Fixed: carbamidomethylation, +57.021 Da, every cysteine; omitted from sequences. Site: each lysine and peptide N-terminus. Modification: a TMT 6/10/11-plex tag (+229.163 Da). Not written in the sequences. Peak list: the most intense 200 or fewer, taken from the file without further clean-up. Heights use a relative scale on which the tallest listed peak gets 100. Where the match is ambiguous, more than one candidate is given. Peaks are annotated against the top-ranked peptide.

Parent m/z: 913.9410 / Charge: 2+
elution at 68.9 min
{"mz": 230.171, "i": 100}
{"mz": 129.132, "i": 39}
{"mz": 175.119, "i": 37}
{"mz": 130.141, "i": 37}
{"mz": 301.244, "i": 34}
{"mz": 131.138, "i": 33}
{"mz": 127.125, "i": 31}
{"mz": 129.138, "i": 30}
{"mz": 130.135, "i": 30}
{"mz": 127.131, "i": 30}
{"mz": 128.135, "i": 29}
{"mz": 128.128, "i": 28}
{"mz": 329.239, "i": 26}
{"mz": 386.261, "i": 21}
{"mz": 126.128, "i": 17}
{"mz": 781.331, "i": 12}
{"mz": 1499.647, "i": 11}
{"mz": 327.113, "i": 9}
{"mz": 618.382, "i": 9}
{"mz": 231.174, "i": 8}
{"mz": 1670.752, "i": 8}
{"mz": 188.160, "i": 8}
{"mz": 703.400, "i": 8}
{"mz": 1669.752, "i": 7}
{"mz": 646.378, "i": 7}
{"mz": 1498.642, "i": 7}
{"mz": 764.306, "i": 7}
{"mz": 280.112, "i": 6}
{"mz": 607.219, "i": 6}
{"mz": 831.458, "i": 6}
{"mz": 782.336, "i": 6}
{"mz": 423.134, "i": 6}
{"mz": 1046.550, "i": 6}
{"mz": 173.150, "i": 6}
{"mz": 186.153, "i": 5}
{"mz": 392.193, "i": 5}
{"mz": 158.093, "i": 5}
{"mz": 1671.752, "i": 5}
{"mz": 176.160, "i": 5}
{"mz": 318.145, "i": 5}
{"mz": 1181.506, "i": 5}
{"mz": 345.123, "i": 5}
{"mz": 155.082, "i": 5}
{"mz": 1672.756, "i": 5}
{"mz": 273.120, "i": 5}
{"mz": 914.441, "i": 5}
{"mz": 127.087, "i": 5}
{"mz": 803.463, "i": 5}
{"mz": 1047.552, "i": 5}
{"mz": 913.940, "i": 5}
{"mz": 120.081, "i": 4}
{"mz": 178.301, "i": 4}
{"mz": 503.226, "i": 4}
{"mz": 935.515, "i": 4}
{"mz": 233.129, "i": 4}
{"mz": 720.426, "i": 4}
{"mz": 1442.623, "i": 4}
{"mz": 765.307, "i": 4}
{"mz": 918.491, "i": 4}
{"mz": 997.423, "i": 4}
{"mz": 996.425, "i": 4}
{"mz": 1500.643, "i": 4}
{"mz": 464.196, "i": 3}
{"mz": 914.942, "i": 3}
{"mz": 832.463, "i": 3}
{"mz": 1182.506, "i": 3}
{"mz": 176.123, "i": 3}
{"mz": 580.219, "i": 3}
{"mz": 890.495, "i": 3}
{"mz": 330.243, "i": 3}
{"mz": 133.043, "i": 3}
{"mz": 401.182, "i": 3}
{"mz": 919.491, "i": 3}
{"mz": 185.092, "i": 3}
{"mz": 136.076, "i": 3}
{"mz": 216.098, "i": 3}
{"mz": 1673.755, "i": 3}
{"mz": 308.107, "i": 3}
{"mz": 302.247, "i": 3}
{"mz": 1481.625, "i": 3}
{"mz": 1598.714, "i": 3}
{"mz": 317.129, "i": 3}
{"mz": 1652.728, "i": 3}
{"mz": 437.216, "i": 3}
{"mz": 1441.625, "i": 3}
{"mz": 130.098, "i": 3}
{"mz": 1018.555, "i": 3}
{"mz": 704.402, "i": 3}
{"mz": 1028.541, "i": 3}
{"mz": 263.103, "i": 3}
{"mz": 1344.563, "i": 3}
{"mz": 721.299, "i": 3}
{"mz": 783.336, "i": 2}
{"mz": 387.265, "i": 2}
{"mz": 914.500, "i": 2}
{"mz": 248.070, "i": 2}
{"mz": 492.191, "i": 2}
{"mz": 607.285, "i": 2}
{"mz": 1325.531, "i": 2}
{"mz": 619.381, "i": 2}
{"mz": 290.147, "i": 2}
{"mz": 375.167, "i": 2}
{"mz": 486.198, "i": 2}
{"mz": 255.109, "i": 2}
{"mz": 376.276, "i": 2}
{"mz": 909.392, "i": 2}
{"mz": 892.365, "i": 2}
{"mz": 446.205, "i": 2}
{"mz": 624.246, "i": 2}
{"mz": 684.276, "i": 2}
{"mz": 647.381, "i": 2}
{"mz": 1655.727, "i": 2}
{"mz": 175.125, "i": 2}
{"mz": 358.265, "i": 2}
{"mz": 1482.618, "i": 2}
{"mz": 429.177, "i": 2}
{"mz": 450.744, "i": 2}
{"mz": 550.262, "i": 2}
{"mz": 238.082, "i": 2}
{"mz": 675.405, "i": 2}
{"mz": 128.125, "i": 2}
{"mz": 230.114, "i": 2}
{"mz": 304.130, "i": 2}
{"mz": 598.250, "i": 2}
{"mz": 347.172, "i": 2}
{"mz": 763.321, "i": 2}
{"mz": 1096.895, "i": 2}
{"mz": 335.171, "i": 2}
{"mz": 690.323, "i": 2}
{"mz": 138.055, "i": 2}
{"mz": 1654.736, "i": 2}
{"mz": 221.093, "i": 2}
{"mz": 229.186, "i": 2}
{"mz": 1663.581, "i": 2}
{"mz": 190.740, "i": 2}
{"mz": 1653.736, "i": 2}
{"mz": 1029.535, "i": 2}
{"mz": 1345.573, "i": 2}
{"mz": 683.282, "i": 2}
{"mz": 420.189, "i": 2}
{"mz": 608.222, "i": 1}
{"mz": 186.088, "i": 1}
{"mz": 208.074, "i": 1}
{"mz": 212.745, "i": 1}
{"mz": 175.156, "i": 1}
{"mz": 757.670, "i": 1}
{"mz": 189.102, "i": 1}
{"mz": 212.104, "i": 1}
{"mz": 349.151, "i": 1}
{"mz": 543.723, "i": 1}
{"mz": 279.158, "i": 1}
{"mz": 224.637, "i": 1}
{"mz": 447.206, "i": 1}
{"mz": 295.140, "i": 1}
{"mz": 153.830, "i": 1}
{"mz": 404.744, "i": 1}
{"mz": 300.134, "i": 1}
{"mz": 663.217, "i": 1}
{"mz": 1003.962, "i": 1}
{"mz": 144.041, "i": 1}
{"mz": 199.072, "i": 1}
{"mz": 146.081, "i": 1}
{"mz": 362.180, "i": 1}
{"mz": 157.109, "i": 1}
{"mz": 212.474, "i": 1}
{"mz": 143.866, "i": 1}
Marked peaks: 175.119 = y1 +R; 290.147 = y2 +D; 437.216 = y3 +F; 684.276 = y5 +SC; 781.331 = y6 +P; 909.392 = y7 +Q; 996.425 = y8 +S; 1181.506 = y10 +GQ; 1344.563 = y11 +Y; 1441.625 = y12 +P; 1498.642 = y13 +G; 329.239 = b1 +V; 386.261 = b2 +G; 646.378 = b4 +PY; 703.400 = b5 +G; 831.458 = b6 +Q; 918.491 = b7 +S; 1046.550 = b8 +Q; 157.109 = y1-H2O; 158.093 = y1-NH3; 273.120 = y2-NH3; 420.189 = y3-NH3; 580.219 = y4-NH3; 763.321 = y6-H2O; 764.306 = y6-NH3; 892.365 = y7-NH3; 1481.625 = y13-NH3; 1028.541 = b8-H2O; 301.244 = a1; 358.265 = a2; 618.382 = a4; 675.405 = a5; 803.463 = a6; 890.495 = a7; 1018.555 = a8; 913.940 = parent(2+); 127.087 = internal GP-CO; 155.082 = internal GP; 185.092 = internal PS; 186.088 = internal GQ; 216.098 = internal QS; 221.093 = internal YG; 248.070 = internal SC; 263.103 = internal FD; 280.112 = internal CF-CO; 308.107 = internal CF; 318.145 = internal GPY; 327.113 = internal PSC-H2O; 345.123 = internal PSC; 349.151 = internal YGQ; 375.167 = internal GPYG; 423.134 = internal CFD; 446.205 = internal PYGQ; 492.191 = internal PSCF; 607.219 = internal PSCFD; 120.081 = immonium F; 133.043 = immonium C(cam); 136.076 = immonium Y; 230.171 = whole tag; 126.128 = reporter ion; 127.125 = reporter ion; 127.131 = reporter ion; 128.125 = reporter ion; 128.128 = reporter ion; 128.135 = reporter ion; 129.132 = reporter ion; 129.138 = reporter ion; 130.135 = reporter ion; 130.141 = reporter ion; 131.138 = reporter ion; 176.123 = y1 M+1; 231.174 = whole tag M+1; 302.247 = a1 M+1; 330.243 = b1 M+1; 387.265 = b2 M+1; 447.206 = internal PYGQ M+1; 608.222 = internal PSCFD M+1; 619.381 = a4 M+1; 647.381 = b4 M+1; 704.402 = b5 M+1; 765.307 = y6-NH3 M+1; 782.336 = y6 M+1; 783.336 = y6 M+2; 832.463 = b6 M+1; 914.441 = parent(2+) M+1; 914.942 = parent(2+) M+2; 919.491 = b7 M+1; 997.423 = y8 M+1; 1029.535 = b8-H2O M+1; 1047.552 = b8 M+1; 1182.506 = y10 M+1; 1345.573 = y11 M+1; 1442.623 = y12 M+1; 1482.618 = y13-NH3 M+1; 1499.647 = y13 M+1; 1500.643 = y13 M+2
Best match: VGPYGQSQPSCFDR, probability 0.99
Mods: only the fixed ones
Formula: C76[13C]4H120N21[15N]O25S
Monoisotopic mass: 1825.8620 Da
Taxon: Mus musculus
Order not shown by the fragments: S10-C11

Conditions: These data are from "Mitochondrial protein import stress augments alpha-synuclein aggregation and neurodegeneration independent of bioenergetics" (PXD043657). Organism(s): Mus musculus. Sample details: material: spinal cord, Triton X-100 insoluble fraction; extract: 0.5% Triton X-100 insoluble fraction. Proteolytic enzyme: trypsin. Spectrometer: Orbitrap Fusion Lumos.